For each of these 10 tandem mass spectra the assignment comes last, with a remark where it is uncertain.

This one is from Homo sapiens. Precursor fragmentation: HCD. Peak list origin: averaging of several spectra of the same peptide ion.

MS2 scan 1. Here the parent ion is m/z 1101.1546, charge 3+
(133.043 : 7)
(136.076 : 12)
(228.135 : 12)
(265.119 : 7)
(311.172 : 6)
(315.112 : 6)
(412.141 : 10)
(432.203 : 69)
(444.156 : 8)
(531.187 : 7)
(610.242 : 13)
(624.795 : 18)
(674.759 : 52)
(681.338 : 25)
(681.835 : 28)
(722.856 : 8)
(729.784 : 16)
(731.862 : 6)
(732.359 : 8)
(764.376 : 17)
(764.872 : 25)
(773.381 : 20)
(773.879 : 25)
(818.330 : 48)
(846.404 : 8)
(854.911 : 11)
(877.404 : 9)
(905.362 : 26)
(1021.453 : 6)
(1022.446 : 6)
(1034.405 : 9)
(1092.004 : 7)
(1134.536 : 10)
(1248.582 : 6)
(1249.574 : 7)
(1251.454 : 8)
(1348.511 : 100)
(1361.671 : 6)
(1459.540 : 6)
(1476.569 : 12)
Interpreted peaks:
432.203  y3+
818.330  y6+
905.362  y7+
1034.405  y8+
1251.454  y10+
1348.511  y11+
674.759  y11++
1476.569  y12+
412.141  b3+
610.242  b5+
877.404  b8+
1021.453  b10+
1134.536  b11+
1248.582  b12+
624.795  b12++
1361.671  b13+
681.338  b13++
731.862  b14++
1459.540  y12-NH3+
729.784  y12-H2O++
722.856  b14-H2O++
773.381  b15-H2O++
854.911  b16-H2O++
228.135  IN internal
265.119  TY internal
315.112  PGC[Carbamidomethyl] internal
444.156  PGC[Carbamidomethyl]E internal
531.187  PGC[Carbamidomethyl]ES internal
133.043  imm. C(cam)
136.076  imm. Y
681.835  b13++ 13C
732.359  b14++ 13C
773.879  b15-H2O++ 13C
1022.446  b10+ 13C
1249.574  b12+ 13C
Shortlist:
* NC[Carbamidomethyl]HPTPGLSGINLTTYVQPGC[Carbamidomethyl]ESPC[Carbamidomethyl]EPRC[Carbamidomethyl] - 99%
Modifications: carbamidomethylation on C2, carbamidomethylation on C21, carbamidomethylation on C25 and carbamidomethylation on C29; Molecular formula: C136H213N41O47S4; Organism: Homo sapiens

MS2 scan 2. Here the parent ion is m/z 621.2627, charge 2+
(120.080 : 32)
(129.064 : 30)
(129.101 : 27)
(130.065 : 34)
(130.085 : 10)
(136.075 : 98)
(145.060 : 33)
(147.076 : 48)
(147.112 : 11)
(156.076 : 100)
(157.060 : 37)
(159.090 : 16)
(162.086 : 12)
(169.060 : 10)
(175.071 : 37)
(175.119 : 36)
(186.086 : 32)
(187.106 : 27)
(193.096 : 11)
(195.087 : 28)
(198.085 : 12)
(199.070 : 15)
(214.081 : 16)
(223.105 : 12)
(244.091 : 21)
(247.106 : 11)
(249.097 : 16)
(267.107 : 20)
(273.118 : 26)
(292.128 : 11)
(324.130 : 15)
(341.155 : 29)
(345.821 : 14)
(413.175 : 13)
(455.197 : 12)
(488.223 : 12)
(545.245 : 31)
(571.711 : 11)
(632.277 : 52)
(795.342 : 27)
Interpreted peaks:
156.076  y1+
341.155  y3+
488.223  y4+
545.245  y5+
632.277  y6+
795.342  y7+
175.071  b2+
267.107  y2-NH3+
324.130  y3-NH3+
157.060  b2-H2O+
244.091  b3-H2O+
147.076  a2+
145.060  SG internal
186.086  GQ internal
273.118  SGQ internal
292.128  QY internal
455.197  YSGF internal
120.080  imm. F
136.075  imm. Y
Shortlist:
* SSSGQYSGFGQH - 99%
Modifications: none; Molecular formula: C52H72N16O20; Organism: Homo sapiens

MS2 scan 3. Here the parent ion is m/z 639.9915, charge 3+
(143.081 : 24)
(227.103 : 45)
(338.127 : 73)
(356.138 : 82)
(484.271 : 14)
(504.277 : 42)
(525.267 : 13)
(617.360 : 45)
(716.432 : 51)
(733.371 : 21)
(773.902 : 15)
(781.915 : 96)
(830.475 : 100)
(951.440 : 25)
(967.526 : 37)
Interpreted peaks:
504.277  y4+
617.360  y5+
716.432  y6+
830.475  y7+
967.526  y8+
484.271  y8++
781.915  y14++
356.138  b3+
227.103  b4++
951.440  b9+
338.127  b3-H2O+
525.267  PELAN internal
Shortlist:
* SMHPELANAHNVIVTER - 90%
Modifications: none; Molecular formula: C81H132N26O26S; Organism: Homo sapiens

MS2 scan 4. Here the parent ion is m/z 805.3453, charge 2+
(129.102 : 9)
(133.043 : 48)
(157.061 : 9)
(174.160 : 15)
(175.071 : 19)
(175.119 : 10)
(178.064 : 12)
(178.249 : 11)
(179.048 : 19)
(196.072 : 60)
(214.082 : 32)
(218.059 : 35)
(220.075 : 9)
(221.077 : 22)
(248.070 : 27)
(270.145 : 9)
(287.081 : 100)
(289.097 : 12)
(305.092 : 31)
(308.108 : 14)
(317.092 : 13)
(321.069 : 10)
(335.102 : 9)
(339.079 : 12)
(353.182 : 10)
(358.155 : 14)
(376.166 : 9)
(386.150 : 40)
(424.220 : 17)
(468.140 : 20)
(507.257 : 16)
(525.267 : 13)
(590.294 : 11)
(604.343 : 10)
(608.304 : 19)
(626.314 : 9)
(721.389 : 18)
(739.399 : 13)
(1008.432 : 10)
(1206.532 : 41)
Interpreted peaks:
221.077  y2+
308.108  y3+
468.140  y4+
1008.432  y10+
1206.532  y12+
218.059  b2+
305.092  b3+
287.081  b3-H2O+
386.150  b4-H2O+
270.145  PAT internal
317.092  C[Carbamidomethyl]SS-H2O internal
335.102  C[Carbamidomethyl]SS internal
353.182  PTGP internal
424.220  PTGPA internal
525.267  PTGPAT internal
133.043  imm. C(cam)
Shortlist:
* GC[Carbamidomethyl]SVPTGPATTIC[Carbamidomethyl]SSD - 90%
Modifications: carbamidomethylation on C2 and carbamidomethylation on C13; Molecular formula: C63H104N18O27S2; Organism: Homo sapiens

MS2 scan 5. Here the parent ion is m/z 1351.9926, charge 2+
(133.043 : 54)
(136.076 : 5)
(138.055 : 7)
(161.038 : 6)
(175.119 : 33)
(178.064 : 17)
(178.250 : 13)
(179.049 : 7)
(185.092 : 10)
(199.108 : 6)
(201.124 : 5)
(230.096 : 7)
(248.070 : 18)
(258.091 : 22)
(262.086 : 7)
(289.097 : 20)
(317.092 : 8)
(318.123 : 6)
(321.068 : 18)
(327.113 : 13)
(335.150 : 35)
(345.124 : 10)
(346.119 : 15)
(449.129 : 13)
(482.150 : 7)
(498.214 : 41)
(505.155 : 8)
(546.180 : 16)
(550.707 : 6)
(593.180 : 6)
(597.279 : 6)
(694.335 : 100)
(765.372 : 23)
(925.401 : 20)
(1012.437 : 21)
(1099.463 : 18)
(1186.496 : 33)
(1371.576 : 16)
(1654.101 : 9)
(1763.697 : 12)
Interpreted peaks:
175.119  y1+
335.150  y2+
498.214  y3+
597.279  y4+
694.335  y5+
765.372  y6+
925.401  y7+
1012.437  y8+
1099.463  y9+
1186.496  y10+
1371.576  y12+
248.070  b2+
593.180  b5+
318.123  y2-NH3+
321.068  C[Carbamidomethyl]C[Carbamidomethyl] internal
346.119  C[Carbamidomethyl]GQ internal
133.043  imm. C(cam)
136.076  imm. Y
Shortlist:
* SC[Carbamidomethyl]C[Carbamidomethyl]GQTSC[Carbamidomethyl]GSSC[Carbamidomethyl]GQSSSC[Carbamidomethyl]APVYC[Carbamidomethyl]R - 99%
Modifications: carbamidomethylation on C2, carbamidomethylation on C3, carbamidomethylation on C8, carbamidomethylation on C12, carbamidomethylation on C18 and carbamidomethylation on C23; Molecular formula: C99H159N35O42S6

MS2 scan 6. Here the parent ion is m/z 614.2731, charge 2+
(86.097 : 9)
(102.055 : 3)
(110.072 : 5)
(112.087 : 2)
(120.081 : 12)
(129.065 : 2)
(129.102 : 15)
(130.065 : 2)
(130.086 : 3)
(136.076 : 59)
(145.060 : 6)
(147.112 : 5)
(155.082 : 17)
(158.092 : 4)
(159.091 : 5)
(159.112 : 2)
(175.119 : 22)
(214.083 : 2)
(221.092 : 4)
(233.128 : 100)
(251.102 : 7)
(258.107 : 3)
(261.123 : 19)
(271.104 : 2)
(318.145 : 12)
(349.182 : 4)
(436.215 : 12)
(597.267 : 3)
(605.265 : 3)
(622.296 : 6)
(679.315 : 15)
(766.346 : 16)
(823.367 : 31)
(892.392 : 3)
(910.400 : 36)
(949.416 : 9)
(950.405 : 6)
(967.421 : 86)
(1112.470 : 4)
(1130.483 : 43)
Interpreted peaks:
175.119  y1+
349.182  y3+
436.215  y4+
622.296  y5+
679.315  y6+
766.346  y7+
823.367  y8+
910.400  y9+
967.421  y10+
1130.483  y11+
261.123  b2+
318.145  b3+
158.092  y1-NH3+
892.392  y9-H2O+
949.416  y10-H2O+
1112.470  y11-H2O+
233.128  a2+
605.265  p-H2O++
145.060  GS internal
221.092  YG internal
112.087  imm. R-NH3
136.076  imm. Y
159.091  imm. W
950.405  y10-H2O+ 13C
Shortlist:
* PYGSGSGWSSSR - 99%
Modifications: none; Molecular formula: C52H74N16O19; Organism: Homo sapiens

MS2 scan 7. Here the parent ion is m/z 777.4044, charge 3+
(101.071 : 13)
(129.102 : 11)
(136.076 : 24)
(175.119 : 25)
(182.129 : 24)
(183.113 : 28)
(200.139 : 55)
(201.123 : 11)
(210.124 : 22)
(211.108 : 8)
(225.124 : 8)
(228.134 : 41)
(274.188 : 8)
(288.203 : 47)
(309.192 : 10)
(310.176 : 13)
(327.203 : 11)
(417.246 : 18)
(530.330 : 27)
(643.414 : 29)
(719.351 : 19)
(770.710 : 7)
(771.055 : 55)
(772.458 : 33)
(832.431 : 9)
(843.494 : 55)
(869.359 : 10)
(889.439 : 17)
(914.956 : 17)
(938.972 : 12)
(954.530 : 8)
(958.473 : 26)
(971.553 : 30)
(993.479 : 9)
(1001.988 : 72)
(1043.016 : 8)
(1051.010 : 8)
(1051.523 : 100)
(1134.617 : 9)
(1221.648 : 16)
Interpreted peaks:
417.246  y3+
530.330  y4+
129.102  y1-H2O+
993.479  y16-H2O++
1043.016  y17-H2O++
101.071  imm. Q
Shortlist:
* KVVSSLQQEIWEEEDLNRK - 60%

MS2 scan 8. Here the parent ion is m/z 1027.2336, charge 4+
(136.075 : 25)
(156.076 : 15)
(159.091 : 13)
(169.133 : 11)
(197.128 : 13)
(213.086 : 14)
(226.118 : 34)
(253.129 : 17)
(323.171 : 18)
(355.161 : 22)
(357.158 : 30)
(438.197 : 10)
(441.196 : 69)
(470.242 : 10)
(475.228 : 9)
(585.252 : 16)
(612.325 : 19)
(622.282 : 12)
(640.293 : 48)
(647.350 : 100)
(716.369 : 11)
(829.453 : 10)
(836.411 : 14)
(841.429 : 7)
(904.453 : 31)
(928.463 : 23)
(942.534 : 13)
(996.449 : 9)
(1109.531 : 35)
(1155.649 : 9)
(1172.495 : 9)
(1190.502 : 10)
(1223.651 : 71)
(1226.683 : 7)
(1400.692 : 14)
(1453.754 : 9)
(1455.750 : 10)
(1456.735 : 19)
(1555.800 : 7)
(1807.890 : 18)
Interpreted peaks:
156.076  y1+
253.129  y2+
647.350  y6+
841.429  y8+
928.463  y9+
1223.651  y12+
612.325  y12++
1453.754  y14+
1807.890  y17+
904.453  y17++
836.411  y23+++
1190.502  b10+
1172.495  b10-H2O+
169.133  PV-CO internal
197.128  PV internal
213.086  PD internal
226.118  PQ internal
323.171  PPQ internal
355.161  PQE internal
357.158  PVC[Carbamidomethyl] internal
441.196  PDLD internal
470.242  PVC[Carbamidomethyl]L internal
585.252  PQETE internal
640.293  PPQSTE internal
136.075  imm. Y
159.091  imm. W
Shortlist:
* ESYPDLDPSWPPQSTEPVC[Carbamidomethyl]LPQETEPVVSGHPPISPH - 90%
Modifications: carbamidomethylation on C19; Molecular formula: C183H269N45O61S; Organism: Homo sapiens

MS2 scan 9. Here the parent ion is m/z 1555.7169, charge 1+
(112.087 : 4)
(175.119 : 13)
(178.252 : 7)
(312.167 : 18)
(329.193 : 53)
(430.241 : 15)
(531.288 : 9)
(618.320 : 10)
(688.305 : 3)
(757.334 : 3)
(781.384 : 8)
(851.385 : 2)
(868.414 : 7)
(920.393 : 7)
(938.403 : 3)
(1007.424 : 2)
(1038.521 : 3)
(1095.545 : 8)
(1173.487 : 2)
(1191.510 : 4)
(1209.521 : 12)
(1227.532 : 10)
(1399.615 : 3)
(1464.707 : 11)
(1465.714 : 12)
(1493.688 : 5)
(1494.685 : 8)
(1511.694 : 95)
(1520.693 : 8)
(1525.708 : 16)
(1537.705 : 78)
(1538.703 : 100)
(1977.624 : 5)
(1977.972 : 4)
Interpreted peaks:
175.119  y1+
329.193  y3+
430.241  y4+
531.288  y5+
618.320  y6+
781.384  y7+
868.414  y8+
1038.521  y10+
1095.545  y11+
688.305  b8+
938.403  b10+
1227.532  b13+
851.385  y8-NH3+
757.334  b9-H2O+
920.393  b10-H2O+
1007.424  b11-H2O+
1209.521  b13-H2O+
1537.705  p-H2O+
112.087  imm. R-NH3
1538.703  p-H2O+ 13C
Shortlist:
* GGVSC[Carbamidomethyl]GGLSYSTTPGR - 99%
Modifications: carbamidomethylation on C5; Molecular formula: C63H102N20O24S; Organism: Homo sapiens

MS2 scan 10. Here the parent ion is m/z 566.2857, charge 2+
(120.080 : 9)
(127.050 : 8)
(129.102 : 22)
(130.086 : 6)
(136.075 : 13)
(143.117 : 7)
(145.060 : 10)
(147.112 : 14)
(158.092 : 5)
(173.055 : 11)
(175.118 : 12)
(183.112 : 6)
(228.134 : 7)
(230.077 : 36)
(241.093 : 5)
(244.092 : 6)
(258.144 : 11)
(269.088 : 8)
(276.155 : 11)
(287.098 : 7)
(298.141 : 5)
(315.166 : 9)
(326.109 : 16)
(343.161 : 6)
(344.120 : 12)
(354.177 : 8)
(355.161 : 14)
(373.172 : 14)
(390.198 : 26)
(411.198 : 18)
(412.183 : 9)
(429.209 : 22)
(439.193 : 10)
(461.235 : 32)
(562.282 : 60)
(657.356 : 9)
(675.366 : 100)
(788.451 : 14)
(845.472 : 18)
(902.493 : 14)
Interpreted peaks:
147.112  y1+
276.155  y2+
390.198  y3+
461.235  y4+
562.282  y5+
675.366  y6+
788.451  y7+
845.472  y8+
902.493  y9+
230.077  b3+
287.098  b4+
344.120  b5+
129.102  y1-H2O+
130.086  y1-NH3+
258.144  y2-H2O+
373.172  y3-NH3+
657.356  y6-H2O+
269.088  b4-H2O+
326.109  b5-H2O+
439.193  b6-H2O+
145.060  GD-CO internal
173.055  GD internal
228.134  GGI internal
244.092  NE internal
343.161  DGGI internal
Shortlist:
* GGDGGILTANEK - 99%
Modifications: none; Molecular formula: C46H78N14O19; Organism: Homo sapiens